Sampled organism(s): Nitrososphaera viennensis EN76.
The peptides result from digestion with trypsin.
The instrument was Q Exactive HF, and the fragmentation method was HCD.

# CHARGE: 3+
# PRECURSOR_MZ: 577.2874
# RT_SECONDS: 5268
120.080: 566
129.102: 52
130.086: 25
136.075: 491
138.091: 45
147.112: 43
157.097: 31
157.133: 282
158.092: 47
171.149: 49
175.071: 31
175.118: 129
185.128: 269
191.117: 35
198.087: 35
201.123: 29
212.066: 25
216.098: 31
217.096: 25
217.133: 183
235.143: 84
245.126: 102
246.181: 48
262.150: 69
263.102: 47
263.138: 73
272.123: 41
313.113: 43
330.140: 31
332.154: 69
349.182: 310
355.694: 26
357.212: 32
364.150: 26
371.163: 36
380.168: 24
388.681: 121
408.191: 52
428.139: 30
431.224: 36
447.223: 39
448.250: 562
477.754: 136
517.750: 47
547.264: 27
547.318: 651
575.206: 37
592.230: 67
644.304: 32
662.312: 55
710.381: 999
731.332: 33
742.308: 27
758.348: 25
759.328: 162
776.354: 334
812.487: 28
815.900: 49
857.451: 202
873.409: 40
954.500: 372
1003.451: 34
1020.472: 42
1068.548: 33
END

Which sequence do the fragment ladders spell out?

The precursor has m/z 577.2874 and charge 3+, which gives a neutral mass of 1728.840 Da.

From the C-terminus, the y series, with water plus one proton (19.018) as its origin:
y1 175.118: +156.100 = R
y2 262.150: +87.032 = S
y3 349.182: +87.032 = S
y4 448.250: +99.068 = V
y5 547.318: +99.068 = V
y6 710.381: +163.063 = Y
y7 857.451: +147.070 = F
y8 954.500: +97.049 = P
y9 1068.548: +114.048 = N
Delta (MH+ - last y): 661.30 = residues left unassigned

In the b series, reading runs from the N-terminus and begins at a proton (1.007):
b2 185.128: +184.121 = possibly A + L/I (order not shown)
b4 447.223: +262.095 = possibly D + F, or M + M (order not shown)
b6 662.312: +215.089 = possibly N + T, or Q + S (order not shown)
b7 776.354: +114.042 = N
b8 873.409: +97.055 = P
b9 1020.472: +147.063 = F

These steps get as far as {184.121}{262.095}{215.089}NPFYVVSSR, leaving the gaps open.

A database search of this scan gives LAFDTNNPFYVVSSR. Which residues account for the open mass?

The gap of 184.121 is LA, calculated 184.121.
The gap of 262.095 is FD, calculated 262.095.
The gap of 215.089 is TN, calculated 215.091.
Calculated mass 1728.847 Da; observed 1728.840 Da.

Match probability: 0.99
Fragment matches: 175.118: y1, 262.150: y2, 349.182: y3, 448.250: y4, 547.318: y5, 710.381: y6, 355.694: y6^2+, 857.451: y7, 954.500: y8, 477.754: y8^2+, 1068.548: y9, 185.128: b2, 447.223: b4, 662.312: b6, 776.354: b7, 873.409: b8, 1020.472: b9, 158.092: y1-17, 245.126: y2-17, 332.154: y3-17, 431.224: y4-17, 644.304: b6-18, 758.348: b7-18, 759.328: b7-17, 1003.451: b9-17, 157.133: a2, 175.071: internal SS, 198.087: internal TN-18, 216.098: internal TN, 235.143: internal YV-28, 263.102: internal FD, 263.138: internal YV, 330.140: internal TNN, 364.150: internal FDT, 408.191: internal PFY, 120.080: Imm-F, 136.075: Imm-Y